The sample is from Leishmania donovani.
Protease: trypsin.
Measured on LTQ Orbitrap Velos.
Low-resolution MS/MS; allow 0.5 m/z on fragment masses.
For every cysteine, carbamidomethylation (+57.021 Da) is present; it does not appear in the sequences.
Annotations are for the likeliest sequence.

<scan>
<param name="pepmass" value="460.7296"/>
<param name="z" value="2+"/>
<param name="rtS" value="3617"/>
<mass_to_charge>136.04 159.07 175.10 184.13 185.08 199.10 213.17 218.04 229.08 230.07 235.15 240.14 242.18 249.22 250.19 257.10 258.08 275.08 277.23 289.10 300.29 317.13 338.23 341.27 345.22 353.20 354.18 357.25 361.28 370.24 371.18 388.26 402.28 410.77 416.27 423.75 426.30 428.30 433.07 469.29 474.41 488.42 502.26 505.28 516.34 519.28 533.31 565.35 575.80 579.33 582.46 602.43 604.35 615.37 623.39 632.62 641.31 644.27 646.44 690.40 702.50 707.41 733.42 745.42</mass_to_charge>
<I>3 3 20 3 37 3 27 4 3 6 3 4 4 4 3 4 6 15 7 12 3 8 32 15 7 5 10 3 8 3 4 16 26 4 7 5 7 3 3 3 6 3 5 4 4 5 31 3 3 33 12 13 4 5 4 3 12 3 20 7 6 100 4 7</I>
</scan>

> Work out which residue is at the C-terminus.
The residue is arginine (R).

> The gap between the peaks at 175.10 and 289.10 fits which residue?
The interval measures 114.00 and matches asparagine (N), residue mass 114.04.

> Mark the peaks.
175.10 y1 | 289.10 y2 | 402.28 y3 | 533.31 y4 | 646.44 y5 | 275.08 b2 | 388.26 b3 | 519.28 b4 | 257.10 b2-18 | 258.08 b2-17 | 370.24 b3-18 | 371.18 b3-17 | 502.26 b4-17 | 615.37 b5-17 | 604.35 a5

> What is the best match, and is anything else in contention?
CNLMLNR
Chance of being right: 0.99
Competing matches: none found

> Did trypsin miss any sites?
Zero.